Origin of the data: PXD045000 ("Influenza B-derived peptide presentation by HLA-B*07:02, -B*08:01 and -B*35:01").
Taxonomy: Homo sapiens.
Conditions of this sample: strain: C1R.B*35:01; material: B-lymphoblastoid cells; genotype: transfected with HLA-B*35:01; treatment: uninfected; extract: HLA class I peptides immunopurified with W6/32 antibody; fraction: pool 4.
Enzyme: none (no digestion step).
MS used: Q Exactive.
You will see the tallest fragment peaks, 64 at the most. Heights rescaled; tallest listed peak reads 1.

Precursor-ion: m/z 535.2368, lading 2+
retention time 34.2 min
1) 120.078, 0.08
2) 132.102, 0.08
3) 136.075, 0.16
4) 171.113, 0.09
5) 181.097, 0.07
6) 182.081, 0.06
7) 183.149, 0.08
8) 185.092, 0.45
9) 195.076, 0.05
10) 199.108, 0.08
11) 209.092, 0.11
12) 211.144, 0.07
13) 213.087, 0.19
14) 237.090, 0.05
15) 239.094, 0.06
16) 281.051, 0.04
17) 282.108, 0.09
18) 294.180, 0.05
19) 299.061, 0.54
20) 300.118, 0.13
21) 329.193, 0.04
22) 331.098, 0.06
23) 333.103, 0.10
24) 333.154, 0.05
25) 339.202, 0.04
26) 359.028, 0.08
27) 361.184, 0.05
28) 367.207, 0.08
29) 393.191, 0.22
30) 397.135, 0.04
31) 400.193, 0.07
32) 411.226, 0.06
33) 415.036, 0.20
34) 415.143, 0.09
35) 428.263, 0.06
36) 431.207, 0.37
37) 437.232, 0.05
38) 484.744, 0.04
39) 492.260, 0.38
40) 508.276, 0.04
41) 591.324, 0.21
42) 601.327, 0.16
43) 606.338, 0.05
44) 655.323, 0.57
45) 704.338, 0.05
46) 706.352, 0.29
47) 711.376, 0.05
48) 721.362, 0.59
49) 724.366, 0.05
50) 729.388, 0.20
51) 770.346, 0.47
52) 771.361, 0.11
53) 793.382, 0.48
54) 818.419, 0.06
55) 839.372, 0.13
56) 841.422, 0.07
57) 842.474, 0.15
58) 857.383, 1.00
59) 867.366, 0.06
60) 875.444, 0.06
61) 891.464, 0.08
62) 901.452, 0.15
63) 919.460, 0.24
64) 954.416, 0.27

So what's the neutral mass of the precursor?
The m/z less the proton mass (1.00728), all multiplied by 2, is 1068.459 Da.

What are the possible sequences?
* DPSDYVRAM[Oxidation]: confident, 99%

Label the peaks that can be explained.
136.075: imm Y, 185.092: a2, 195.076: b2-H2O, 213.087: b2, 237.090: y2, 282.108: b3-H2O, 300.118: b3, 329.193: y3-CH4SO, 393.191: y3, 397.135: b4-H2O, 415.143: b4, 428.263: y4-CH4SO, 492.260: y4, 591.324: y5-CH4SO, 655.323: y5, 706.352: y6-CH4SO, 770.346: y6, 793.382: y7-CH4SO, 839.372: y7-H2O, 857.383: y7

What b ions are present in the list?
b2, b3 and b4.

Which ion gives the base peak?
m/z 857.383 is assigned as y7, that is, the last 7 residues (SDYVRAM), charge 1+.